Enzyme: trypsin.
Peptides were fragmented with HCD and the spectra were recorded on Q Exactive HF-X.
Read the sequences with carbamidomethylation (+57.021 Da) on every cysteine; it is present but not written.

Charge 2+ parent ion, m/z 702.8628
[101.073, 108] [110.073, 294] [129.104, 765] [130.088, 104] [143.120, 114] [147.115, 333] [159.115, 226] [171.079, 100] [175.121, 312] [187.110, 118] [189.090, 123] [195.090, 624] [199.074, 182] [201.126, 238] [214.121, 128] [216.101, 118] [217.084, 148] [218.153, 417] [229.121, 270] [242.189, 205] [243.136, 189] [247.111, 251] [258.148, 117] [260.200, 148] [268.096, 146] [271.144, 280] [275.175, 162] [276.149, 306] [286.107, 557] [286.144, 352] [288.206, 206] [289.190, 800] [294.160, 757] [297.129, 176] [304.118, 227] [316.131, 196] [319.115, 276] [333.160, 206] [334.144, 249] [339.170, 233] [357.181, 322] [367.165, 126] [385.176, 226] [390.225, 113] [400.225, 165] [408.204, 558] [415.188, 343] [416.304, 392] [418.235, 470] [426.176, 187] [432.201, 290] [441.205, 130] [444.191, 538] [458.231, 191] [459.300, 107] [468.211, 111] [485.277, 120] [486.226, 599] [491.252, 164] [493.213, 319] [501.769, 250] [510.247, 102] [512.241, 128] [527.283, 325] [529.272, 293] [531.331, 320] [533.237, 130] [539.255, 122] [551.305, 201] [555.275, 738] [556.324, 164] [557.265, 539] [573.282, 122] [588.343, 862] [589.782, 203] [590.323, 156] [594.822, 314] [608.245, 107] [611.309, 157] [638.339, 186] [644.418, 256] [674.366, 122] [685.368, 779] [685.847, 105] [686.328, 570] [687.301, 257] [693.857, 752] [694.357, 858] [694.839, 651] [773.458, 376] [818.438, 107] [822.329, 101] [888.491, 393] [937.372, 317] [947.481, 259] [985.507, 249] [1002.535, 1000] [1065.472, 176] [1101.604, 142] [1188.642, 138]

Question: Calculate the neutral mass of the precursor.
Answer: The m/z less the proton mass (1.00728), all multiplied by 2, is 1403.711 Da.

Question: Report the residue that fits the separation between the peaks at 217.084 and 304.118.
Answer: Difference 87.034, in line with serine (S) (residue mass 87.032).

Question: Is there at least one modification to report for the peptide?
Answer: Nope.

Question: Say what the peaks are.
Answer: 175.121 y1+ +R, 288.206 y2+ +L, 416.304 y3+ +K, 531.331 y4+ +D, 644.418 y5+ +I, 773.458 y6+ +E, 888.491 y7+ +D, 1002.535 y8+ +N, 501.769 y8++, 1101.604 y9+ +V, 551.305 y9++, 1188.642 y10+ +S, 594.822 y10++, 638.339 y11++ +S, 217.084 b2+ +ES, 304.118 b3+ +S, 985.507 y8-NH3+, 199.074 b2-H2O+, 286.107 b3-H2O+, 385.176 b4-H2O+, 189.090 a2+, 693.857 p-H2O++, 694.357 p-H2O++ isotope

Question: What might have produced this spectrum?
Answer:
  ESSVNDEIDKLR (very high)

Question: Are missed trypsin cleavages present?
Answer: The sequence shows 1: after K10.